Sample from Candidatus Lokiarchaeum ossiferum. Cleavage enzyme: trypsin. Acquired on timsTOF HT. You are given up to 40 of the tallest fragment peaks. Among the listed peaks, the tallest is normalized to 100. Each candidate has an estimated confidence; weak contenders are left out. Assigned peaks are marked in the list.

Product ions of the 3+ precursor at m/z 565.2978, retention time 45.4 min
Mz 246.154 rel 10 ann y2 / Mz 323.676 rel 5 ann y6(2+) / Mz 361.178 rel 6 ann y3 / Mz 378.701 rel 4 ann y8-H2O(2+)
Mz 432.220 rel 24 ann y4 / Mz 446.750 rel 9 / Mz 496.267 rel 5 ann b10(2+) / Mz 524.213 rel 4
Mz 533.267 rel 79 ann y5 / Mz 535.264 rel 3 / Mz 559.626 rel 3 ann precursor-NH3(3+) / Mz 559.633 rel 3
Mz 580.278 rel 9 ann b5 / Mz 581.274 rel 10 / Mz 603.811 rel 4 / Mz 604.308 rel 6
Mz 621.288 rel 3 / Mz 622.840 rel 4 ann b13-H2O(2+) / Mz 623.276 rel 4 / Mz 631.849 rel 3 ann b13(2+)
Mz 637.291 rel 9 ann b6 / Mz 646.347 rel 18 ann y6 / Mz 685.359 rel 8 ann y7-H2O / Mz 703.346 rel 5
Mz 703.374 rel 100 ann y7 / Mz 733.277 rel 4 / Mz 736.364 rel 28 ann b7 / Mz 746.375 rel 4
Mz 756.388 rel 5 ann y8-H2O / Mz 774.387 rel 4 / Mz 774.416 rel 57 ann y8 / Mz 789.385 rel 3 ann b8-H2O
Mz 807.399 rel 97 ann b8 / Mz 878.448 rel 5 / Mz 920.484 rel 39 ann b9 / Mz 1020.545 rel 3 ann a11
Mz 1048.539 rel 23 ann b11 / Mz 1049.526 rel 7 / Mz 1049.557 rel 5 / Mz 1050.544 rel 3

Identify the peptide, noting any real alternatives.
1. IDDHVGVAIAGLTADAR | near certain

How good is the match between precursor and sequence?
m/z (calc) = 565.3004; error = -4.7 ppm.

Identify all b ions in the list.
b5, b6, b7, b8, b9, b10, b11 and b13.

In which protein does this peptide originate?
Proteasome subunit alpha (NEF87_002554, A0ABY6HRY4), residues 64 to 80.

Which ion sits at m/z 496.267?
The m/z 496.267 peak is b10(2+), meaning the first 10 residues (IDDHVGVAIA), charge 2+.